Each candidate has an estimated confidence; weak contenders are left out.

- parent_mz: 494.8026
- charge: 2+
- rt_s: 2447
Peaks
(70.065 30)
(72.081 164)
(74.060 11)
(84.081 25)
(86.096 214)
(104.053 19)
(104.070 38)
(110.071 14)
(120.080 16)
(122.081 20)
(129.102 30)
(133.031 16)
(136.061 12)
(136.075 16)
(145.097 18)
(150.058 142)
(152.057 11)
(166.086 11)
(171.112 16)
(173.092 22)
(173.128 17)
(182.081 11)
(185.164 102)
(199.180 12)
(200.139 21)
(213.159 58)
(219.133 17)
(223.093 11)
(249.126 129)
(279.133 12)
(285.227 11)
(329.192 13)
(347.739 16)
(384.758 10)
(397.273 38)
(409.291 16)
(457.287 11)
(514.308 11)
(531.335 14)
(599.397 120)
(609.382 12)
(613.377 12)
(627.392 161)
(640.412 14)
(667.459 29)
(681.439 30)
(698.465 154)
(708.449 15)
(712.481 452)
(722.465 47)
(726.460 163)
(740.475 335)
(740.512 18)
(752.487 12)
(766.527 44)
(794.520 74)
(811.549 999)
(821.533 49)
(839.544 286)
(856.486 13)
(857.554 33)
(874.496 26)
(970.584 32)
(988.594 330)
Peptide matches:
1) ATRKGILVM (confident)
Modifications: none; Chemical formula: C43H81N13O11S; Monoisotopic mass: 987.5899 Da; Intensity explained: 74%; Protein: D-3-phosphoglycerate dehydrogenase (PHGDH, O43175); Precursor neutral mass: 987.591 Da; Residues the ladder does not order: A1-T2
Assigned peaks: V immonium (72.08), T immonium (74.06), K-NH3 immonium (84.08), L/I immonium (86.10), M immonium (104.05), a2 (145.10), y1 (150.06), b2 (173.09), y2 (249.13), b3 (329.19), b4 (457.29), b5 (514.31), a6 (599.40), b6-H2O (609.38), b6 (627.39), a7 (712.48), b7-H2O (722.47), b7 (740.48), a8 (811.55), b8-H2O (821.53), b8 (839.54), p (988.59)

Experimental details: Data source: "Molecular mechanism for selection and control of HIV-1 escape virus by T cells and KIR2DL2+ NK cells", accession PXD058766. Species in the dataset: Homo sapiens and Human immunodeficiency virus 1. Experimental condition: strain: CD4.221-C*12:02; material: B lymphoblastoid cells; treatment: HIV-1 NL4-3 infection; genotype: virus wild type; time: 3 days post infection; extract: HLA class I peptides (W6/32 immunoprecipitation); fraction: even fraction pool. The peptides were analyzed without enzymatic digestion. Acquisition was done on Q Exactive HF.